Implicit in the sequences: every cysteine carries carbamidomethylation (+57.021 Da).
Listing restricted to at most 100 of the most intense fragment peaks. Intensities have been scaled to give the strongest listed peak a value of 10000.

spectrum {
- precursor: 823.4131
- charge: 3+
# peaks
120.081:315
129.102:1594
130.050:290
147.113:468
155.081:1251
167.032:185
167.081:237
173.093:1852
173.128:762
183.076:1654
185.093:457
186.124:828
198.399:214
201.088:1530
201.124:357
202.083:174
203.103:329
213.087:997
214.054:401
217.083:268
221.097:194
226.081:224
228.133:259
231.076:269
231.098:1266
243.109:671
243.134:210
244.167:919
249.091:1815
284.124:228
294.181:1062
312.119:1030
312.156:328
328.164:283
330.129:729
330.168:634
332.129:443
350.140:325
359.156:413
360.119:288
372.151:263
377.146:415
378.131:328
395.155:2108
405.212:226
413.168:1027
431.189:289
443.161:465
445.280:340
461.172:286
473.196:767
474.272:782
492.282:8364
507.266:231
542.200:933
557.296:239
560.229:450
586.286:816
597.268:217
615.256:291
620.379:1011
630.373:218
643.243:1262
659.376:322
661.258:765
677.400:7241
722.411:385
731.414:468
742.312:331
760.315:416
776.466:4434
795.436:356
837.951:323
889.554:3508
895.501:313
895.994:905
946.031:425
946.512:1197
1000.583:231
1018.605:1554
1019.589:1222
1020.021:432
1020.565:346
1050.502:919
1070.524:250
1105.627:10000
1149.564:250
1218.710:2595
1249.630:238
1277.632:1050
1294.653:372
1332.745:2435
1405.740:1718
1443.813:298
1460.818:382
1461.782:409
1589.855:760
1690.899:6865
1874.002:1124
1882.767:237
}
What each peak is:
- 147.113: y1
- 294.181: y2
- 492.282: y4
- 620.379: y5
- 677.400: y6
- 776.466: y7
- 889.554: y8
- 445.280: y8²⁺
- 1018.605: y9
- 1105.627: y10
- 1218.710: y11
- 1332.745: y12
- 1460.818: y13
- 1589.855: y14
- 795.436: y14²⁺
- 1690.899: y15
- 895.501: y16²⁺
- 201.088: b2
- 330.129: b3
- 129.102: y1-H2O
- 474.272: y4-H2O
- 1000.583: y9-H2O
- 1874.002: y17-NH3
- 183.076: b2-H2O
- 312.119: b3-H2O
- 413.168: b4-H2O
- 661.258: b6-H2O
- 760.315: b7-H2O
- 173.093: a2
- 173.128: int(TV-CO)
- 186.124: int(GK)
- 201.124: int(TV)
- 203.103: int(ET-CO)
- 213.087: int(ET-H2O)
- 217.083: int(SE)
- 221.097: int(TM[Oxidation]-CO)
- 228.133: int(NL)
- 231.098: int(ET)
- 243.109: int(QN)
- 243.134: int(EL)
- 249.091: int(TM[Oxidation])
- 312.156: int(VTE-H2O)
- 330.168: int(VTE)
- 332.129: int(TM[Oxidation]T-H2O)
- 350.140: int(TM[Oxidation]T)
- 359.156: int(TEQ)
- 372.151: int(EQN)
- 378.131: int(ETM[Oxidation])
- 120.081: imm(F)
Suggested sequence: EAETM[Oxidation]TVTEQNLSELVGKPTFK [0.99]
Theoretical neutral mass: 2467.2152 Da | Mass error: +0.9 ppm | Matched intensity: 74% | Bond coverage: 17 of 21 | Protein: Lon protease homolog, mitochondrial (LOC113493795, A0A7E5VH18) | Position in protein: 735-756

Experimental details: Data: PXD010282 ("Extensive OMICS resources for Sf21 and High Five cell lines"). Organisms in this study: Spodoptera frugiperda and Trichoplusia ni. Sample conditions: strain: High Five; material: cells; extract: tryptic peptides, high pH reversed-phase prefractionated; method: MaxQuant Andromeda peak list, HCD FTMS. Peptides were generated by digestion with trypsin. Note that fragments of known charge are reported as if singly charged.